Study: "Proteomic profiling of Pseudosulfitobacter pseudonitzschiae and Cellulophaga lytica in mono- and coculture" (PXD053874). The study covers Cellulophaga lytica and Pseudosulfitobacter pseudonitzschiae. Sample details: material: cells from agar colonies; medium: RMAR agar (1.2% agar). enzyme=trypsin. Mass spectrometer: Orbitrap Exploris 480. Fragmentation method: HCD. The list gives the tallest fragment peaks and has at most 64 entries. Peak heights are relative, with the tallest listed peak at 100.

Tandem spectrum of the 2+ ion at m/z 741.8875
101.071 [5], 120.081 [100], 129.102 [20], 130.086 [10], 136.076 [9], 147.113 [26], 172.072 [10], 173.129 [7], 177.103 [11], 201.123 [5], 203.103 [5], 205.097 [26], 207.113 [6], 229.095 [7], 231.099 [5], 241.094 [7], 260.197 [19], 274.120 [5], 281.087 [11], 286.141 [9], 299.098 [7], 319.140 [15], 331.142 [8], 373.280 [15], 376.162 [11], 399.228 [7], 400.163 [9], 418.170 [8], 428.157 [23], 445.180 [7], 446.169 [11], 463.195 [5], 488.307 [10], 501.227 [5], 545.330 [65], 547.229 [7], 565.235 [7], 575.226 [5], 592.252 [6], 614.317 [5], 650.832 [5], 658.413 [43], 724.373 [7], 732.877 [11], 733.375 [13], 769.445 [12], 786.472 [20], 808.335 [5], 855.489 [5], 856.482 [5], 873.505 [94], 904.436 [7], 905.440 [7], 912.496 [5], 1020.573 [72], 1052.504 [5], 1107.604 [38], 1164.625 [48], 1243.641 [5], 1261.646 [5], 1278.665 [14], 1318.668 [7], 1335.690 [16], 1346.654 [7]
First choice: FGNGSFSQIGDILK (very strong, 99%)
Elemental formula: C67H103N17O21
Precursor error: +6.1 ppm
Explained intensity: 79%
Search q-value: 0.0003
Organism: Cellulophaga lytica
Measured neutral mass: 1481.760 Da
Peptide ends: one end was not made by the enzyme
Stretches of unproven order: none
What each peak is: 120.081: immonium F | 873.505: y8 | 1020.573: y9 | 545.330: y5 | 1164.625: y11 | 658.413: y6 | 1107.604: y10 | 147.113: y1 | 205.097: b2 | 786.472: y7 | 129.102: y1-H2O | 260.197: y2 | 1335.690: y13 | 319.140: b3 | 373.280: y3 | 1278.665: y12 | 733.375: parent-NH3^2+ | 769.445: y7-NH3 | 376.162: b4 | 446.169: b5-NH3 | 177.103: a2 | 732.877: parent-H2O^2+ | 172.072: int(GN) | 488.307: y4 | 130.086: y1-NH3 | 286.141: int(IGD) | 445.180: b5-H2O | 229.095: int(GNG) | 592.252: b6-H2O | 856.482: y8-NH3 | 1261.646: y12-NH3 | 463.195: b5 | 855.489: y8-H2O | 101.071: immonium Q